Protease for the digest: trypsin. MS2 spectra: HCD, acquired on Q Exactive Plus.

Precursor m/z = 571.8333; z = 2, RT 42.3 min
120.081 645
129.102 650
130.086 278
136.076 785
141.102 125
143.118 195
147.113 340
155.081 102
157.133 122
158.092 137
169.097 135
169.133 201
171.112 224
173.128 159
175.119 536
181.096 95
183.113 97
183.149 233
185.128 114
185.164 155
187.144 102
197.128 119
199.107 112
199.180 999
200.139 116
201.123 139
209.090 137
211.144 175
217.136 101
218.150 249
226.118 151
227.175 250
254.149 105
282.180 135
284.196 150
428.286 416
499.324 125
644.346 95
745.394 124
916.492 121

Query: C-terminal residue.
The residue is lysine (K).

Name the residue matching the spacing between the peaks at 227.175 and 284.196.
Taking the difference yields 57.021, in agreement with glycine (G), residue mass 57.021.

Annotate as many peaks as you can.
{"a(2)": 199.18, "y(1)-18": 129.10, "y(4)": 428.29, "y(1)": 147.11, "y(1)-17": 130.09, "b(2)": 227.18, "y(2)": 218.15, "b(3)": 284.20, "y(2)-17": 201.12, "API internal": 282.18, "y(5)": 499.32, "y(9)": 916.49, "y(2)-18": 200.14, "b(6)": 644.35}

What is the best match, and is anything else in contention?
LLGTMQAPIAK
ID confidence: 99%